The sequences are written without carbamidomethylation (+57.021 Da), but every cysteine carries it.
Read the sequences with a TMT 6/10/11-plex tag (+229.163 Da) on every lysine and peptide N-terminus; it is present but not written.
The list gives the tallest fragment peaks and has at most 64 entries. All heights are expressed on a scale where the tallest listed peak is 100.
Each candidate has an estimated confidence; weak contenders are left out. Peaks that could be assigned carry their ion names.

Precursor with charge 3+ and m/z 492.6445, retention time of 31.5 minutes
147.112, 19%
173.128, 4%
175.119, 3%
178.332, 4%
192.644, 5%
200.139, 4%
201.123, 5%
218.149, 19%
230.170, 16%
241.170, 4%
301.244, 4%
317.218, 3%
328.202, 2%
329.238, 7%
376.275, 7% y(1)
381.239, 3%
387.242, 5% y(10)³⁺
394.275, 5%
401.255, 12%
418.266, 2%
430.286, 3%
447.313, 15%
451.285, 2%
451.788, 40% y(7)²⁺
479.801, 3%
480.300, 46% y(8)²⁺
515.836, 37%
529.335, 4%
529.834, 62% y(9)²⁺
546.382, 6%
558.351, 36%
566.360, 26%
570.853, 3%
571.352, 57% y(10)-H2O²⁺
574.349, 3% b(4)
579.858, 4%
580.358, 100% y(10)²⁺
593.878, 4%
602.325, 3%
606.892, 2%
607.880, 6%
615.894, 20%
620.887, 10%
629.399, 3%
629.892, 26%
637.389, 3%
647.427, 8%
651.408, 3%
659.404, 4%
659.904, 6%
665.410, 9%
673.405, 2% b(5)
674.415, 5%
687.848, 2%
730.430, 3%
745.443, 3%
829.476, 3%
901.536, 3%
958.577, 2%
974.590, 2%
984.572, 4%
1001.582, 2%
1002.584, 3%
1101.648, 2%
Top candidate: STVGVAVLSGK
Confidence: 0.30
Alternative assignments: SIQPRAFAK (prob. 0.10); something else (prob. 0.60)
The evidence is split between these peptides.

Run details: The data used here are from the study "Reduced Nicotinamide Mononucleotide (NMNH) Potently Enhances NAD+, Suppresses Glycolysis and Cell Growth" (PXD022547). Sample source (organism): Homo sapiens. Proteins extracted in 8 M urea, reduced, alkylated, trypsin digested 14 h, TMT sixplex labelled, pooled, desalted, HPLC fractionated; nano-LC-MS/MS on Orbitrap Fusion Lumos in data-dependent acquisition. Sample details: material: cultured cells. Digestion of the proteins employed trypsin. Note that the data were acquired on Orbitrap Fusion Lumos with HCD fragmentation.